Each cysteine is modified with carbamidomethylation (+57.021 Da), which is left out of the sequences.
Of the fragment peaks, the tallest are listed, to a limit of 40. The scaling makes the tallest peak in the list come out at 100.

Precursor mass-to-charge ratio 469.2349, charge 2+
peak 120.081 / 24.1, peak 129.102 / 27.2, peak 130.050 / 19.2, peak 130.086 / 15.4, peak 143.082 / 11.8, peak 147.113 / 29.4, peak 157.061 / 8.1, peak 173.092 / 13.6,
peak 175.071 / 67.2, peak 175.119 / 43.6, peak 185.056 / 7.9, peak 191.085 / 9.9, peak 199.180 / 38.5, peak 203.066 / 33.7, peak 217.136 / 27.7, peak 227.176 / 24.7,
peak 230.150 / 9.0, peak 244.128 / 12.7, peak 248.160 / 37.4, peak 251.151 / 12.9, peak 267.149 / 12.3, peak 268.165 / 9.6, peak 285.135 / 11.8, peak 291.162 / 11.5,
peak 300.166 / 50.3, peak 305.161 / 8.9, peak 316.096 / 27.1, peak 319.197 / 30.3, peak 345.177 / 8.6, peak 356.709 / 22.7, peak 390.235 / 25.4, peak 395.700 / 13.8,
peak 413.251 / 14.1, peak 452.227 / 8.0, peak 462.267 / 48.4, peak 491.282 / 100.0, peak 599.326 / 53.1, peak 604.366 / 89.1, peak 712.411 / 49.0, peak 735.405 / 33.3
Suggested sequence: FHEVFMK, probability 0.90
Modified residues: none | Elemental formula: C45H64N10O10S | Mass error: +2.7 ppm | Share of listed intensity explained: 11% | Bond coverage: 3 of 6 | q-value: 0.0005 | Order not fixed by the main ion series: E3-M6
Assigned peaks:
m/z 120.081: Imm-F
m/z 129.102: y1-H2O
m/z 130.086: y1-NH3
m/z 147.113: y1
m/z 285.135: b2
m/z 395.700: y6++

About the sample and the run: Experimental condition: organism: Metallosphaera javensis and Candidatus Micrarchaeota ARM-1; material: whole cells; treatment: co-culture with symbiont ARM-1. The digestion used trypsin. Instrument and fragmentation method: Orbitrap Exploris 480, HCD.